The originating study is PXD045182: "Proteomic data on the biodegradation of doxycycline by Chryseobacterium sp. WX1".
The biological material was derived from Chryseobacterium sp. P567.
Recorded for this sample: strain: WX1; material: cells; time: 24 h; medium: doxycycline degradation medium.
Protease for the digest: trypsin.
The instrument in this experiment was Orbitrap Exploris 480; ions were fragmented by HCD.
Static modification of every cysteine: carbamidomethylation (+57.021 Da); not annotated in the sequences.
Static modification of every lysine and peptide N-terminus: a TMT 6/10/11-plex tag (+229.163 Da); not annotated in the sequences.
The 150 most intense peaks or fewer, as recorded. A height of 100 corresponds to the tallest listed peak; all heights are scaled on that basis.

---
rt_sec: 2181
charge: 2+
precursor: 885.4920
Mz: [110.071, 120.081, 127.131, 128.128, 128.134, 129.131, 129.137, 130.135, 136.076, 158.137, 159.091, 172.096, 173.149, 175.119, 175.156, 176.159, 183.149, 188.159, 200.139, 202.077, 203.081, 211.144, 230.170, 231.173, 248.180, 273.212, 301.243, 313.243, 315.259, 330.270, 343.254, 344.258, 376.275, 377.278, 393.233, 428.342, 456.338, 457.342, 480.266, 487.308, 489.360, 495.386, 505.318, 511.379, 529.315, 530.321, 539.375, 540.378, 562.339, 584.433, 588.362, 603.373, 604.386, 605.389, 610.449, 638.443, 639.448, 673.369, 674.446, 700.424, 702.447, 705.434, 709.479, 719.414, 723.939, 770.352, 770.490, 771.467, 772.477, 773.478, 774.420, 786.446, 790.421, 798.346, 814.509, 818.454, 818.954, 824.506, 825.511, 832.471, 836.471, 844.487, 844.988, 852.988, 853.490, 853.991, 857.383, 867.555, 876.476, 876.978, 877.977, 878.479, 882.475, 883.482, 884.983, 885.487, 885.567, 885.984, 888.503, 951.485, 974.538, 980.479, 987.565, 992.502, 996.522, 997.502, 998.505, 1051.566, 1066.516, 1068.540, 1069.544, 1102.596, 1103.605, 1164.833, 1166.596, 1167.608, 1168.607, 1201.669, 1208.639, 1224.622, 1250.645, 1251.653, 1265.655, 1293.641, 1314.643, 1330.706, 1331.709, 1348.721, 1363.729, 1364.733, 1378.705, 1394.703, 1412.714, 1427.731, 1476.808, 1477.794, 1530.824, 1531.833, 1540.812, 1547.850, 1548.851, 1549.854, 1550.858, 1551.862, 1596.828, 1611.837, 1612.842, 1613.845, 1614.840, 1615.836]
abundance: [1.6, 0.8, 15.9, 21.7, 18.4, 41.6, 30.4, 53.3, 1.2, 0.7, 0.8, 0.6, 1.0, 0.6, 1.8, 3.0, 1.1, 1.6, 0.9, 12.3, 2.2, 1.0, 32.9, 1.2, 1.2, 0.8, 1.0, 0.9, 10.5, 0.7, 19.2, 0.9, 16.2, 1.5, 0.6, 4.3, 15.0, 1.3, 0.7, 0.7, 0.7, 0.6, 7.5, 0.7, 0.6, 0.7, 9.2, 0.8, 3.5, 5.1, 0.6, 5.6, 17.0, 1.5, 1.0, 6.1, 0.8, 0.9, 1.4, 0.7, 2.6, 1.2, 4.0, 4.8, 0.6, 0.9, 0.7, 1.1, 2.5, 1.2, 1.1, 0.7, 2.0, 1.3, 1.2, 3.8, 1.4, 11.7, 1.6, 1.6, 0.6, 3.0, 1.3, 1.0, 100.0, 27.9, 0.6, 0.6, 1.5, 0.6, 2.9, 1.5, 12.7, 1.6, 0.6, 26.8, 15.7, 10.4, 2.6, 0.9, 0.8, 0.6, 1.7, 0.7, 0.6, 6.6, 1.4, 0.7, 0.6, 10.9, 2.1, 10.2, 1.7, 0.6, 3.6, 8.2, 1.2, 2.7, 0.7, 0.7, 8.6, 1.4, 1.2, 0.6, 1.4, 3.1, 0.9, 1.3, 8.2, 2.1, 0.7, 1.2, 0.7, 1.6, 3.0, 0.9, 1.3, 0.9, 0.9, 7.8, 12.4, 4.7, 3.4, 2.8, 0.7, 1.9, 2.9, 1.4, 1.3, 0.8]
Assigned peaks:
376.275: y_1
505.318: y_2
604.386: y_3
719.414: y_4
882.475: y_5
997.502: y_6
1068.540: y_7
1167.608: y_8
1314.643: y_9
1427.731: y_10
343.254: b_1
456.338: b_2
603.373: b_3
702.447: b_4
888.503: b_6
1051.566: b_7
1166.596: b_8
1265.655: b_9
1394.703: b_10
487.308: y_2-H2O
980.479: y_6-NH3
1250.645: y_9-CH4SO
1363.729: y_10-CH4SO
539.375: b_3-CH4SO
638.443: b_4-CH4SO
709.479: b_5-CH4SO
824.506: b_6-CH4SO
987.565: b_7-CH4SO
1102.596: b_8-CH4SO
1201.669: b_9-CH4SO
1330.706: b_10-CH4SO
315.259: a_1
428.342: a_2
674.446: a_4
853.490: prec-CH4SO^2
876.476: prec-H2O^2
885.487: prec^2
136.076: immonium Y
230.170: whole tag
127.131: tag reporter
128.128: tag reporter
128.134: tag reporter
129.131: tag reporter
129.137: tag reporter
130.135: tag reporter
231.173: whole tag 13C
344.258: b_1 13C
377.278: y_1 13C
457.342: b_2 13C
540.378: b_3-CH4SO 13C
605.389: y_3 13C
639.448: b_4-CH4SO 13C
825.511: b_6-CH4SO 13C
853.991: prec-CH4SO^2 13C
876.978: prec-H2O^2 13C
883.482: y_5 13C
885.984: prec^2 13C
998.505: y_6 13C
1069.544: y_7 13C
1103.605: b_8-CH4SO 13C
1168.607: y_8 13C
1251.653: y_9-CH4SO 13C
1331.709: b_10-CH4SO 13C
1364.733: y_10-CH4SO 13C
Peptide call: LLM(+15.99)VADYDVEK
Estimated probability: 0.99
Not ruled out: none
Molecular formula: C74[13C]8H134N14[15N]2O24S | Precursor mass error: +0.4 ppm | Bonds covered: 10 of 10 | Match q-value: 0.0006 | Observed mass: 1768.969 Da